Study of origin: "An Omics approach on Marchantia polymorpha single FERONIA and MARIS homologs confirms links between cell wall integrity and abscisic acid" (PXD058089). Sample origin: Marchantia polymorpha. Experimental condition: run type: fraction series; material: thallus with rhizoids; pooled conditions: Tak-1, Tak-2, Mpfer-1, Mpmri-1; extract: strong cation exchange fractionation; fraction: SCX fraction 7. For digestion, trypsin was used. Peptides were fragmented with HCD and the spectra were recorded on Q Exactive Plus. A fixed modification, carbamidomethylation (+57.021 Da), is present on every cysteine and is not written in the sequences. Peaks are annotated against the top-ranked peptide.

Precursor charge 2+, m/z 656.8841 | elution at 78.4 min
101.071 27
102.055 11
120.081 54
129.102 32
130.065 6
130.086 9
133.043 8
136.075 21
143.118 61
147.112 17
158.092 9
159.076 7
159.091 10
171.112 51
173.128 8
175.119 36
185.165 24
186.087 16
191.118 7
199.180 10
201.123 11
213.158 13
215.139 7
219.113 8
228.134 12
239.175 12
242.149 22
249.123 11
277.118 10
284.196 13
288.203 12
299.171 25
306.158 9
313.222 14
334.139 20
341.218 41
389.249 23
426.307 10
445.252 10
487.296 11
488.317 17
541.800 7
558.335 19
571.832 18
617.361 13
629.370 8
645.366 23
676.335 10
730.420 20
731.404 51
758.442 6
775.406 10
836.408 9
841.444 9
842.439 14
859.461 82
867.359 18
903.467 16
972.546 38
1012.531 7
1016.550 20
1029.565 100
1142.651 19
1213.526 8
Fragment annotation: y1 (175.119), y2 (288.203), y3 (389.249), y4 (488.317), y5 (617.361), y6 (731.404), y7 (859.461), y8 (972.546), y9 (1029.565), y10 (1142.651), y10^2+ (571.832), b2 (171.112), b3 (284.196), b4 (341.218), y1-17 (158.092), y7-18 (841.444), y7-17 (842.439), y9-17 (1012.531), a2 (143.118), a4 (313.222), internal VT-28 (173.128), internal VT (201.123), internal TL (215.139), internal LQ (242.149), internal GLQ (299.171), Imm-Q (101.071), Imm-E (102.055)
Candidate: GIIGLQNEVTLR (0.99)
Chemical formula: C57H101N17O18 | Calculated monoisotopic mass: 1311.7510 Da | Matched intensity: 59% | Backbone bonds with an ion: 10 of 11 | Protein match: Ricin B lectin domain-containing protein (AXG93_2646s1090, A0A176W4Q4) | Precursor neutral mass: 1311.754 Da | Residues whose order the peaks leave open: G1-I2